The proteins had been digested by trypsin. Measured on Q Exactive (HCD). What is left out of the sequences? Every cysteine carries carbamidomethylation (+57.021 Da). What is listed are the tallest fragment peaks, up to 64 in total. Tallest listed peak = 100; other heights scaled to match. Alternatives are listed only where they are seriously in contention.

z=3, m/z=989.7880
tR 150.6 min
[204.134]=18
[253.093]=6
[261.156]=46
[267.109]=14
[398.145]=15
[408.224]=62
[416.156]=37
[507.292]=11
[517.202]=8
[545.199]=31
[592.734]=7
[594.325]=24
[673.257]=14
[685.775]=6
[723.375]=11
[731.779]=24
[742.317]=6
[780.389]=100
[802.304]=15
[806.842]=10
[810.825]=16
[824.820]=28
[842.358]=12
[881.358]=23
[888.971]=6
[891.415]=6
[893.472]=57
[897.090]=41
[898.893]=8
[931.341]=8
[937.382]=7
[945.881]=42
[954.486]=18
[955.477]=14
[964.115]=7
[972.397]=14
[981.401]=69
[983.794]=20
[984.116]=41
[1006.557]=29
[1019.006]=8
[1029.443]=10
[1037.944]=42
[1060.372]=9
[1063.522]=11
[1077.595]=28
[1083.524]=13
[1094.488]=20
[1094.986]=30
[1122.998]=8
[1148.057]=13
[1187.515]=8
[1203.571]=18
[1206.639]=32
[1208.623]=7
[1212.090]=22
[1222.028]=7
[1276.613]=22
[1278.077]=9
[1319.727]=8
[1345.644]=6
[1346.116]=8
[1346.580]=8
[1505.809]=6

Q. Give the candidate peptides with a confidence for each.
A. YDHEQEEEMRDWIEALLGESVFGGK, 0.99

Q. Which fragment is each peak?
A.
y2 204.13
y3 261.16
y4 408.22
y5 507.29
y6 594.33
y7 723.38
y8 780.39
y9 893.47
y10 1006.56
y11 1077.60
y12 1206.64
y13 1319.73
y14 1505.81
y16^2 888.97
y17^2 954.49
y18^2 1019.01
y19^2 1083.52
y20^2 1148.06
y21^2 1212.09
y22^2 1276.61
y23^3 897.09
b3 416.16
b4 545.20
b5 673.26
b6 802.30
b7 931.34
b8 1060.37
b11^2 731.78
b12^2 824.82
b13^2 881.36
b14^2 945.88
b15^2 981.40
b16^2 1037.94
b17^2 1094.49
b18^2 1123.00
b19^2 1187.52
y21-NH3^2 1203.57
b3-H2O 398.15
b14-NH3^2 937.38
b15-H2O^2 972.40
b16-NH3^2 1029.44
b20-H2O^2 1222.03
a4 517.20
precursor-H2O^3 983.79
precursor-NH3^3 984.12
internal DH 253.09
internal HE 267.11
b17^2 13C 1094.99